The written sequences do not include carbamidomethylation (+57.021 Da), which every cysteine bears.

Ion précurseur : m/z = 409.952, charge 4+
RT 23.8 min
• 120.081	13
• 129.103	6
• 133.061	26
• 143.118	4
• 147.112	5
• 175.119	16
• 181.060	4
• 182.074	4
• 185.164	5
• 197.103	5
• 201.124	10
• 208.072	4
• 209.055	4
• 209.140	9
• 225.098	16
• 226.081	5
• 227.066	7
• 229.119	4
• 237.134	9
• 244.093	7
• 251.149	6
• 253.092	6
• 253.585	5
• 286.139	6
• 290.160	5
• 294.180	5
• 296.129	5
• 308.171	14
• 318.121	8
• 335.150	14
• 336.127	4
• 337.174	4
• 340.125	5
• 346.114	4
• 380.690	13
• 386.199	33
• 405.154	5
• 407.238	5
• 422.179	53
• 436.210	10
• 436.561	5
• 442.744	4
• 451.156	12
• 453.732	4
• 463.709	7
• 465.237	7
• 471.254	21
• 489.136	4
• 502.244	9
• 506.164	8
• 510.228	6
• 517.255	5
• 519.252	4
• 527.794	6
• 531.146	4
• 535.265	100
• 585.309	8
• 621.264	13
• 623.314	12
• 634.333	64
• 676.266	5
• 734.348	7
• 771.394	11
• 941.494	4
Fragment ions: y(4) at 535.265, y(5) at 634.333, y(3) at 422.179, y(6)++ at 386.199, y(8)++ at 471.254, y(1) at 175.119, int(SH) at 225.098, int(GLH) at 308.171, y(2) at 335.150, b(4)-NH3 at 451.156, y(6) at 771.394, int(LS) at 201.124, int(HV) at 237.134, int(HV-CO) at 209.140, y(2)-NH3 at 318.121, y(10)++ at 585.309, b(2) at 244.093, y(12)+++ at 465.237, b(2)-NH3 at 227.066, y(9)++ at 527.794, int(DLG) at 286.139, int(HD) at 253.092, int(LH) at 251.149, y(4)-H2O at 517.255, int(SH-CO) at 197.103, int(GLHV) at 407.238, b(2)-H2O at 226.081, y(3)-NH3 at 405.154, int(SHD) at 340.125, int(DL) at 229.119, y(8) at 941.494, y(7)++ at 442.744
First choice: DQSHDLGLHVLSCR (confidence 0.99)
Modifications: only the fixed ones; Intensity explained: 69%; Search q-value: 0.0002; Taxon: Homo sapiens; Neutral mass: 1635.779 Da

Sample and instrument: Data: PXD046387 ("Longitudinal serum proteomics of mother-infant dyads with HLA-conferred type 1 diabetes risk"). Species: Homo sapiens. Serum diluted in 8 M urea, reduced (DTT), alkylated (IAA), trypsin digested, SepPak desalted; 500 ng on EASY-nLC 1200 with 40 cm C18 column, Q Exactive HF, data-dependent top-15 HCD. Experimental condition: material: serum; clinical group: HLA-conferred type 1 diabetes risk; time: time of delivery. The proteins underwent trypsin digestion. Fragmentation: HCD; instrument: Q Exactive HF.